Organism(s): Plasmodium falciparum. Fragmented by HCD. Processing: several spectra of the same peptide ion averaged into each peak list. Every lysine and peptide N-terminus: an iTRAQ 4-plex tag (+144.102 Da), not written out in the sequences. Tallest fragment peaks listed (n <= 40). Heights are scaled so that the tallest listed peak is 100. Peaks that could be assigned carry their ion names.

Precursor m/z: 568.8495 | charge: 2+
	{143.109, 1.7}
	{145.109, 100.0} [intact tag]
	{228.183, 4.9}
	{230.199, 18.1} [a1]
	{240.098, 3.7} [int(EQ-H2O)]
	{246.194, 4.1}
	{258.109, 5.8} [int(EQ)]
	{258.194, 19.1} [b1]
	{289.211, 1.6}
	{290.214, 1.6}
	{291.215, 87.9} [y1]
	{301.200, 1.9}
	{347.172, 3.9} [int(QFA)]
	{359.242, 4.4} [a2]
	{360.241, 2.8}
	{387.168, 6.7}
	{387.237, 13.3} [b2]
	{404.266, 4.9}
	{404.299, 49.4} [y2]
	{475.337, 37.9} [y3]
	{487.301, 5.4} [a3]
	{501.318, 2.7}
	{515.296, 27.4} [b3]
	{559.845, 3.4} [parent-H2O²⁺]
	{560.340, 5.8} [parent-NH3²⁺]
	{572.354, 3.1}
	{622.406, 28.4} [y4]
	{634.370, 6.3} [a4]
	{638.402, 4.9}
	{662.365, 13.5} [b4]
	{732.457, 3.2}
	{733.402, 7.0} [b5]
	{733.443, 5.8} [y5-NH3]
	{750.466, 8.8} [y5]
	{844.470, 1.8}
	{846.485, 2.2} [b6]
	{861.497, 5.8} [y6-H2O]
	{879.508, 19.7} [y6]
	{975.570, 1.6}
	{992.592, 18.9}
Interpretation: IEQFALK
Conf.: 99%
PTMs: only the fixed ones
Chemical formula: C48[13C]6H89N11[15N]2O13
Calculated monoisotopic mass: 1135.6845 Da
Cleavages seen: 6 of 6
Order taken from the database: none